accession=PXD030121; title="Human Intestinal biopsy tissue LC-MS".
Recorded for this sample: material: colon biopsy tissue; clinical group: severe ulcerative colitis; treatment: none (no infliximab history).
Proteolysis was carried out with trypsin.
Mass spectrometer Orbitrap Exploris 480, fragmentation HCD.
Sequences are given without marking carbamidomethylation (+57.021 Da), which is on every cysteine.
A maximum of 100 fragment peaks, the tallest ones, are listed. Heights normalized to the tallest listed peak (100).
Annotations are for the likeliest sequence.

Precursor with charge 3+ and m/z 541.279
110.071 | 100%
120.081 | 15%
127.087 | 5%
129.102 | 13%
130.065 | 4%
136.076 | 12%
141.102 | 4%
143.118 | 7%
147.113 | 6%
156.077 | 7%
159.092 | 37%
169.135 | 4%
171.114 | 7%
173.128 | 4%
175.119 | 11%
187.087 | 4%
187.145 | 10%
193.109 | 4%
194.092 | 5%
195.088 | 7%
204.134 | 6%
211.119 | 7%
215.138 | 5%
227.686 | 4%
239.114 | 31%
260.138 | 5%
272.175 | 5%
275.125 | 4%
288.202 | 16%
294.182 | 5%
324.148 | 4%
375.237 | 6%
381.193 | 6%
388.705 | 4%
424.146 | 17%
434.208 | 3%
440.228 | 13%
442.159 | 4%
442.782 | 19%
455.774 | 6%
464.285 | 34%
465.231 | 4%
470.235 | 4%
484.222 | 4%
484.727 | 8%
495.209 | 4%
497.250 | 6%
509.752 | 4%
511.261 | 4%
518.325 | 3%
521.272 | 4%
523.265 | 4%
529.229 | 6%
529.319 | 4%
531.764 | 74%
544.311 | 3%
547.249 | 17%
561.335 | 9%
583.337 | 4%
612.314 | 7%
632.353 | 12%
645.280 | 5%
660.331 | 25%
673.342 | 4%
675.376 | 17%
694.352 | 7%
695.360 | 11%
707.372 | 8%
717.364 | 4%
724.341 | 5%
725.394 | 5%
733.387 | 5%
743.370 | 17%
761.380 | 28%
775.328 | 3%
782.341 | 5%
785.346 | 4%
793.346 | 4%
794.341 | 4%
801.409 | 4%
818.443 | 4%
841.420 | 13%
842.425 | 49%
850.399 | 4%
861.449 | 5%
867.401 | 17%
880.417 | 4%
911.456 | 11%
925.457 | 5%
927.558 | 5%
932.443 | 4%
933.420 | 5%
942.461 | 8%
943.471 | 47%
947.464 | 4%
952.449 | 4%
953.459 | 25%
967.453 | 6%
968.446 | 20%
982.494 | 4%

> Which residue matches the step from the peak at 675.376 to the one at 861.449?
With a residue mass of 186.079, tryptophan (W) matches the gap of 186.073.

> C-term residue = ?
Lysine, written K.

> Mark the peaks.
mz,ion
147.113,y1+ +K
204.134,y2+ +G
375.237,y3+ +K(carb)
561.335,y5+ +SV
675.376,y6+ +N
861.449,y7+ +W
547.249,b5+
660.331,b6+ +L
761.380,b7+ +T
381.193,b7++
947.464,b8+ +W
129.102,y1-H2O+
544.311,y5-NH3+
529.229,b5-H2O+
743.370,b7-H2O+
465.231,b8-H2O++
733.387,a7+
159.092,imm(W)

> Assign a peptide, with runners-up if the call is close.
{"RSDTSLTWNSVK(carb)GK": "fairly confident"}

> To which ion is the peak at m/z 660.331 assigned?
Ion b6+ is the peak at m/z 660.331: the first 6 residues (RSDTSL), charge 1+.